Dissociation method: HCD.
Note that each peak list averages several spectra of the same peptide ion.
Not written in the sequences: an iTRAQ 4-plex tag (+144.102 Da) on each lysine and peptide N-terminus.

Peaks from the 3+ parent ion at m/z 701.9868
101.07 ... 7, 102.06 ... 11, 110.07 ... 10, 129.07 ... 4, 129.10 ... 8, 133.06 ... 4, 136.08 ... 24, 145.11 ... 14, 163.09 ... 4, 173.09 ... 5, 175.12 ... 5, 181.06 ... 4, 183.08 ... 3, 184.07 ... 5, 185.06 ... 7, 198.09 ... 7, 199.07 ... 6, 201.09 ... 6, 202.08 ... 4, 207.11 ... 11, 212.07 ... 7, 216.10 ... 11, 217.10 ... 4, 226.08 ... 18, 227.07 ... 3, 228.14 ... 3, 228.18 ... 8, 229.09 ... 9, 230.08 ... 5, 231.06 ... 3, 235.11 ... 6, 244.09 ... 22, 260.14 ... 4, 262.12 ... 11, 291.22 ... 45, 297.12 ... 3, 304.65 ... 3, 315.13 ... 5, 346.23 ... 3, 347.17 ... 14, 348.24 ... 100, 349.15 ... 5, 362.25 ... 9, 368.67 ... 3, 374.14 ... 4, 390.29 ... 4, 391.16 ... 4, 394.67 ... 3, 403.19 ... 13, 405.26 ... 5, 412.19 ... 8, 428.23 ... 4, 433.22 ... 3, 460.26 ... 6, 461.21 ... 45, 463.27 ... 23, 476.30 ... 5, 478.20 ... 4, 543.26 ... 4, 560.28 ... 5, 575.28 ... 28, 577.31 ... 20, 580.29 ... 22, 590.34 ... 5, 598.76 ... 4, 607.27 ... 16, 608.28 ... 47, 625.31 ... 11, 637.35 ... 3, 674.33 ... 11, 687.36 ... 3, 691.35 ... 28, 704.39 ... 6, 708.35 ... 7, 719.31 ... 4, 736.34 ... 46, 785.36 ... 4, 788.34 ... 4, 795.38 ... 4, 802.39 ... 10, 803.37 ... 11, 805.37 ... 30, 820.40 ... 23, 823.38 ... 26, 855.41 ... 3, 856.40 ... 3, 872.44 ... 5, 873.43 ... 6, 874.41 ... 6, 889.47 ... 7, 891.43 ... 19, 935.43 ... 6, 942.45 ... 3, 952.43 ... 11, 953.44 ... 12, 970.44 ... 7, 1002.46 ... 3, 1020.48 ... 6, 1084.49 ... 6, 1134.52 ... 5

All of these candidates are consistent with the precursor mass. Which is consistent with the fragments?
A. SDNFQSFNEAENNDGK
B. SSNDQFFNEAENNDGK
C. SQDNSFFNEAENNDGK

A fits best.

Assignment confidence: 99%
Peaks accounted for: y1 = 291.22 | y2 = 348.24 | y3 = 463.27 | y4 = 577.31 | y5 = 691.35 | y6 = 820.40 | y7 = 891.43 | y8 = 1020.48 | y9 = 1134.52 | b2 = 347.17 | b3 = 461.21 | b4 = 608.28 | b5 = 736.34 | b6 = 823.38 | b7 = 970.44 | b8 = 1084.49 | y4-NH3 = 560.28 | y5-NH3 = 674.33 | y6-H2O = 802.39 | y6-NH3 = 803.37 | y7-H2O = 873.43 | y7-NH3 = 874.41 | y8-H2O = 1002.46 | b5-NH3 = 719.31 | b6-H2O = 805.37 | b7-H2O = 952.43 | a3 = 433.22 | a4 = 580.29 | a5 = 708.35 | a6 = 795.38 | a7 = 942.45 | internal EA-CO = 173.09 | internal EA-H2O = 183.08 | internal QS-H2O = 198.09 | internal EA = 201.09 | internal DN-CO = 202.08 | internal SF-CO = 207.11 | internal QS = 216.10 | internal SF-H2O = 217.10 | internal NE-H2O = 226.08 | internal NN = 229.09 | internal DN = 230.08 | internal SF = 235.11 | internal NE = 244.09 | internal NF = 262.12 | internal NEA-H2O = 297.12 | internal NEA = 315.13 | internal SFN = 349.15 | internal FNE = 391.16 | internal SFNE = 478.20 | immonium Q = 101.07 | immonium E = 102.06 | whole tag = 145.11 | b7-H2O 13C = 953.44